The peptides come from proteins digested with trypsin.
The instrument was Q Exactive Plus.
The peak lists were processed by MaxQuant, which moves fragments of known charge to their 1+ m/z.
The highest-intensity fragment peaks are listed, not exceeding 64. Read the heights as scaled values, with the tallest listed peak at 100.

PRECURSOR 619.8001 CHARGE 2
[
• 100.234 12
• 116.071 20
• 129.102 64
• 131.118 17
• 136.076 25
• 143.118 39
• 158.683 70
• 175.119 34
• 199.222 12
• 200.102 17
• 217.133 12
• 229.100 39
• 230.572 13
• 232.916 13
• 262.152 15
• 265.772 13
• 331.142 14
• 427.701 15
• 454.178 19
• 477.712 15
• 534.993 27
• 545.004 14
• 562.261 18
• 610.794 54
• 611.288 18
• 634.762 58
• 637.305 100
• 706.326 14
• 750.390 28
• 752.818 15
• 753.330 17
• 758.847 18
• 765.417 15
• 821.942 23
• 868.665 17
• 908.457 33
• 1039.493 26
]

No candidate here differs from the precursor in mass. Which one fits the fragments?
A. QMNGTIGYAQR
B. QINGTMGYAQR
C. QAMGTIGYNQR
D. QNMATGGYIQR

C, sequence QAMGTIGYNQR. Looking at matched b and y ions, we get 1 for A, 1 for B, 7 for C and 1 for D.

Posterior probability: 0.99
Marked peaks: 637.305 (y5) | 610.794 (precursor-H2O++) | 175.119 (y1) | 908.457 (y8) | 750.390 (y6) | 1039.493 (y9) | 136.076 (immonium Y) | 611.288 (precursor-NH3++) | 200.102 (b2) | 331.142 (b3)